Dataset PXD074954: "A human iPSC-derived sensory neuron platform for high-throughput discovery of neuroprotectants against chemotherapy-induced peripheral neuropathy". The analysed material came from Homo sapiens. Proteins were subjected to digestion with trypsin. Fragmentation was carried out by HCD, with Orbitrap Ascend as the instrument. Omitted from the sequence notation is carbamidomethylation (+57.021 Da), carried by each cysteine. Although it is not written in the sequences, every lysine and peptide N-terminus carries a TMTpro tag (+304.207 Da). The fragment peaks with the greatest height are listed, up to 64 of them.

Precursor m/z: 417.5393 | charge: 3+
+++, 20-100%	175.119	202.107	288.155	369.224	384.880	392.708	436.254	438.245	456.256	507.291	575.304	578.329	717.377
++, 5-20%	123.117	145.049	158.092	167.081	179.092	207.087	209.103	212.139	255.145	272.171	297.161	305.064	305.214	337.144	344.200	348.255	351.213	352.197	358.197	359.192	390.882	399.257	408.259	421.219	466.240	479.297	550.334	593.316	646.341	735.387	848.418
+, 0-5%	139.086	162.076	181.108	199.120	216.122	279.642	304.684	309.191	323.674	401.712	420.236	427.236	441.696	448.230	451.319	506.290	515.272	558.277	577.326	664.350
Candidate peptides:
1. MAAHS(ph)PPR, probability 99%
Modifications: phosphorylation on S5; Chemical formula: C44[13C]7H85N14[15N]2O16PS; Error: -0.2 ppm; Backbone bonds with an ion: 7 of 7; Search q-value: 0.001; Protein's organism: Homo sapiens; Measured neutral mass: 1249.596 Da; Order taken from the database: none
Peaks accounted for:
158.092	y(1)-NH3
175.119	y(1)
181.108	internal-AH-CO
209.103	internal-AH
255.145	y(2)-NH3
272.171	y(2)
288.155	y(5)-H3PO4(2+)
305.064	internal-HS(ph)
305.214	whole tag
323.674	y(6)-H3PO4(2+)
337.144	y(5)(2+)
351.213	y(3)-H2O
352.197	y(3)-NH3
358.197	b(4)(2+)
359.192	y(7)-H3PO4(2+)
369.224	y(3)
384.880	precursor-H3PO4(3+)
392.708	b(5)-H3PO4(2+)
408.259	a(1)
436.254	b(1)
438.245	y(4)-H3PO4
441.696	b(5)(2+)
479.297	a(2)
507.291	b(2)
550.334	a(3)
575.304	y(5)-H3PO4
578.329	b(3)
646.341	y(6)-H3PO4
717.377	y(7)-H3PO4